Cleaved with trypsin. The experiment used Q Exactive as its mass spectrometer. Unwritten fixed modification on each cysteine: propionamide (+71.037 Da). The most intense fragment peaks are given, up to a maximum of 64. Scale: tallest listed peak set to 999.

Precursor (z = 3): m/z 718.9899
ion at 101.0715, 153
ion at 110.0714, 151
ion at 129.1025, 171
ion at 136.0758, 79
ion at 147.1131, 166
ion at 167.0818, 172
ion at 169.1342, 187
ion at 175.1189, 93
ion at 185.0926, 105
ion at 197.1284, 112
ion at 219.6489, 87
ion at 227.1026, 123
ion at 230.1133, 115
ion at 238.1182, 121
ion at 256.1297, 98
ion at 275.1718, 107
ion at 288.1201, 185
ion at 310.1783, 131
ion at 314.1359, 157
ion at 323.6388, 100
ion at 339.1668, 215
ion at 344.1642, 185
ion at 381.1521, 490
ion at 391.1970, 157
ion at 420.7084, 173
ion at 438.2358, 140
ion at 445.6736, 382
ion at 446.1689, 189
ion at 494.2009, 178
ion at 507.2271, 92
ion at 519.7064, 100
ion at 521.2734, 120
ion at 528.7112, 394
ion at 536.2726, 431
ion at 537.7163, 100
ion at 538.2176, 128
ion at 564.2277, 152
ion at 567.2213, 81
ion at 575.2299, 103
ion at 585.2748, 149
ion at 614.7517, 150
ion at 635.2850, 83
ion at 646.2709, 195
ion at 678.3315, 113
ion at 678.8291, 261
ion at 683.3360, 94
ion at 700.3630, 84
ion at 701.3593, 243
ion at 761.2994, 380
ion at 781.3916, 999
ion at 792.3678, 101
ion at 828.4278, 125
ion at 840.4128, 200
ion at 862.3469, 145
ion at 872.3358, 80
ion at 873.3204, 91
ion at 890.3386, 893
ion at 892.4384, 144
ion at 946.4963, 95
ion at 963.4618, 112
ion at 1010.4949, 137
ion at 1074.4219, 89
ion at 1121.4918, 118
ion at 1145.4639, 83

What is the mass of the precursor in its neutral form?
Multiplying (m/z − 1.00728) by 3 gives a neutral mass of 2153.948 Da.

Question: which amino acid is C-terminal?
That is lysine (K).

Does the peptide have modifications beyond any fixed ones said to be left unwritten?
Yes, the peptide carries oxidation on M16.

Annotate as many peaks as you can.
147.11 [y1] | 275.17 [y2] | 438.24 [y3] | 585.27 [y4] | 781.39 [y6] | 391.20 [y6 2+] | 1010.49 [y8] | 575.23 [b5] | 288.12 [b5 2+] | 646.27 [b6] | 323.64 [b6 2+] | 761.30 [b7] | 381.15 [b7 2+] | 890.34 [b8] | 445.67 [b8 2+] | 494.20 [b9 2+] | 1074.42 [b10] | 537.72 [b10 2+] | 1145.46 [b11] | 129.10 [y1-H2O] | 521.27 [y4-CH4SO] | 946.50 [y8-CH4SO] | 314.14 [b3-H2O] | 872.34 [b8-H2O] | 873.32 [b8-NH3] | 528.71 [b10-H2O 2+] | 564.23 [b11-H2O 2+] | 614.75 [b12-H2O 2+] | 862.35 [a8] | 167.08 [PS-H2O internal] | 169.13 [PV-CO internal] | 185.09 [PS internal] | 197.13 [PV internal] | 227.10 [EP internal] | 230.11 [TQ internal] | 238.12 [PSA-H2O internal] | 256.13 [PSA internal] | 344.16 [PVM[+15.9949] internal] | 507.23 [PVM[+15.9949]Y internal] | 635.29 [PVM[+15.9949]YQ internal] | 101.07 [immonium Q] | 110.07 [immonium H] | 136.08 [immonium Y] | 538.22 [b10 2+ iso1]

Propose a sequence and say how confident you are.
HGHNEADEPSATQPVM[+15.9949]YQK, firm

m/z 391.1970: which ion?
Peak m/z 391.1970 -> y6 2+: the last 6 residues (PVMYQK), charge 2+.

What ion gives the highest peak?
The peak at m/z 781.3916 comes from y6, that is, the last 6 residues (PVMYQK), charge 1+.